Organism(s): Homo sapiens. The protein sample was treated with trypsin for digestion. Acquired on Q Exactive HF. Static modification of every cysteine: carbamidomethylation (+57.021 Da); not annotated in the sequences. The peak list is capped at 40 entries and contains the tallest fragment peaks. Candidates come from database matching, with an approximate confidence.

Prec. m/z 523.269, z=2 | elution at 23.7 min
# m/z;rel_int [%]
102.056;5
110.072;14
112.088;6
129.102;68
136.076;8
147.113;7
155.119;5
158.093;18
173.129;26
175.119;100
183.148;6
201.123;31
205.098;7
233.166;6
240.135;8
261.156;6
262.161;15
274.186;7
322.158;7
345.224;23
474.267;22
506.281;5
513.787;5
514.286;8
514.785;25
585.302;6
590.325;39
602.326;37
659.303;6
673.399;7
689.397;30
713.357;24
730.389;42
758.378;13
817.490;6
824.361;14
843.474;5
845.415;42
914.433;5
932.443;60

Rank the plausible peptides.
LSDQQEAVR
Posterior probability: 99%
Close rivals: n/a

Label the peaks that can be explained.
175.119 is y1 | 274.186 is y2 | 345.224 is y3 | 474.267 is y4 | 602.326 is y5 | 730.389 is y6 | 845.415 is y7 | 932.443 is y8 | 201.123 is b2 | 158.093 is y1-17 | 585.302 is y5-17 | 713.357 is y6-17 | 914.433 is y8-18 | 173.129 is a2 | 102.056 is imm E | 112.088 is imm R-17

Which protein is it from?
Cytosolic phospholipase A2 zeta (PLA2G4F, Q68DD2), residues 479 to 487.

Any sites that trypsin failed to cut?
No.

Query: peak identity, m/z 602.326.
It is y5 at m/z 602.326: the last 5 residues (QEAVR), charge 1+.